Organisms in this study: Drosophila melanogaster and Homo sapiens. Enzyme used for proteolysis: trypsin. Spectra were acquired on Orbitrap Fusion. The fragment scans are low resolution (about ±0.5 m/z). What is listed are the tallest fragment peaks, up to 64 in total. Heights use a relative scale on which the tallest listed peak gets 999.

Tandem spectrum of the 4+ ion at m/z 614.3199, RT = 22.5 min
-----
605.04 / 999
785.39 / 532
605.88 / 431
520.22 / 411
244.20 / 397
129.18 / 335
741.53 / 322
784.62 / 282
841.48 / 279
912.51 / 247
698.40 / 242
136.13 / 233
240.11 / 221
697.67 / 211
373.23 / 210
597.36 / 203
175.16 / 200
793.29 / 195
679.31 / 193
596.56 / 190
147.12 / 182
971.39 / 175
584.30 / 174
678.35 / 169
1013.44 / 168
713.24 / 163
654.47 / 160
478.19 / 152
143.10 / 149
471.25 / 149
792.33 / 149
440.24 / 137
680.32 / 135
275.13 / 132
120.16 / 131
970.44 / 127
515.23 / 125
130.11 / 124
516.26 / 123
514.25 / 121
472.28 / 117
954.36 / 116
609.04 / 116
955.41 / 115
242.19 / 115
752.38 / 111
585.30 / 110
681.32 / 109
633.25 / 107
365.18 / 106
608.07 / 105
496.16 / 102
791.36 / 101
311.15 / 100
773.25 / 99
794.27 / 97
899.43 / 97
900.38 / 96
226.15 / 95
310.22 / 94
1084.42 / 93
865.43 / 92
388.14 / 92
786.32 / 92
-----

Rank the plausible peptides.
EPSSLTSALSSSDAQQIAHQLKR (0.99)

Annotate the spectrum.
785.39 = y14++, 741.53 = y13++, 841.48 = y15++, 175.16 = y1, 971.39 = y18++, 654.47 = y11++, 514.25 = b5, 752.38 = y6, 496.16 = b5-H2O, 773.25 = b8, 865.43 = y7

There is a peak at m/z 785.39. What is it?
You are looking at y14++ at m/z 785.39, which corresponds to the last 14 residues (SSSDAQQIAHQLKR), charge 2+.

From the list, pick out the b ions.
b5 and b8.

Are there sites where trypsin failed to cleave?
1, C-terminal to K22.

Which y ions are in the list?
y1, y6, y7, y11, y13, y14, y15 and y18.